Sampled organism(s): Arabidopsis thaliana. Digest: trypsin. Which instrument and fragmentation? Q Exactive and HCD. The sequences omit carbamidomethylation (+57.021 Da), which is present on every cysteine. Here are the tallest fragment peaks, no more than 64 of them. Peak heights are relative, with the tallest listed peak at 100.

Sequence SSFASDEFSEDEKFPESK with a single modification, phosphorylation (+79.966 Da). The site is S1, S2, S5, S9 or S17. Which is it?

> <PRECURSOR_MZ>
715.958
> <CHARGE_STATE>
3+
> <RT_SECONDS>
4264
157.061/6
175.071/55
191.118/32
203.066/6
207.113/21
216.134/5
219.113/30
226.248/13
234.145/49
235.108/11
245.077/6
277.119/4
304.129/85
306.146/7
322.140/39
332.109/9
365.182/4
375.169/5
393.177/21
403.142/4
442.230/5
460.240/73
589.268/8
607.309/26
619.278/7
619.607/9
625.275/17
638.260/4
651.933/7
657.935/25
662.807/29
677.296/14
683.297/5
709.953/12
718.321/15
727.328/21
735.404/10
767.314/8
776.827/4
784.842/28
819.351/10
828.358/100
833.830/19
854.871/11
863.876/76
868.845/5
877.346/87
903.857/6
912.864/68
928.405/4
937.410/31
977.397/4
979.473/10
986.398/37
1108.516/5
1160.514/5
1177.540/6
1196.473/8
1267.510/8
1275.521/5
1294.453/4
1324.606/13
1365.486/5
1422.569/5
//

The observation of y(10)^2 at 638.260, y(13)^2 at 833.830 and y(10) at 1275.521 is consistent with S9 and inconsistent with S5. Fits S9, not S2: b(2) at 175.071, y(14)^2 at 877.346 and y(15)^2 at 912.864. S9 accounts for b(2) at 175.071, y(14)^2 at 877.346 and y(15)^2 at 912.864, which S1 cannot do. So it is S9: SSFASDEFS(ph)EDEKFPESK.

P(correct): 99%
Peak assignments:
| m/z | ion |
|---|---|
| 157.061 | b(2)-18 |
| 175.071 | b(2) |
| 191.118 | internal FA-28 |
| 203.066 | internal SD |
| 207.113 | internal SF-28 |
| 216.134 | y(2)-18 |
| 219.113 | internal FA |
| 234.145 | y(2) |
| 235.108 | internal SF |
| 245.077 | internal DE |
| 277.119 | internal EF |
| 304.129 | b(3)-18 |
| 306.146 | internal SFA |
| 322.140 | b(3) |
| 332.109 | internal SDE |
| 365.182 | a(4) |
| 375.169 | b(4)-18 |
| 393.177 | b(4) |
| 442.230 | y(4)-18 |
| 460.240 | y(4) |
| 589.268 | y(10)-98^2 |
| 607.309 | y(5) |
| 638.260 | y(10)^2 |
| 657.935 | y(16)^3 |
| 662.807 | y(11)-98^2 |
| 683.297 | parent-98^3 |
| 709.953 | parent-18^3 |
| 727.328 | y(12)-98^2 |
| 735.404 | y(6) |
| 767.314 | y(12)-18^2 |
| 784.842 | y(13)-98^2 |
| 828.358 | y(14)-98^2 |
| 833.830 | y(13)^2 |
| 863.876 | y(15)-98^2 |
| 877.346 | y(14)^2 |
| 903.857 | y(15)-18^2 |
| 912.864 | y(15)^2 |
| 937.410 | y(16)-98^2 |
| 977.397 | y(16)-18^2 |
| 979.473 | y(8) |
| 986.398 | y(16)^2 |
| 1108.516 | y(9) |
| 1177.540 | y(10)-98 |
| 1275.521 | y(10) |
| 1324.606 | y(11)-98 |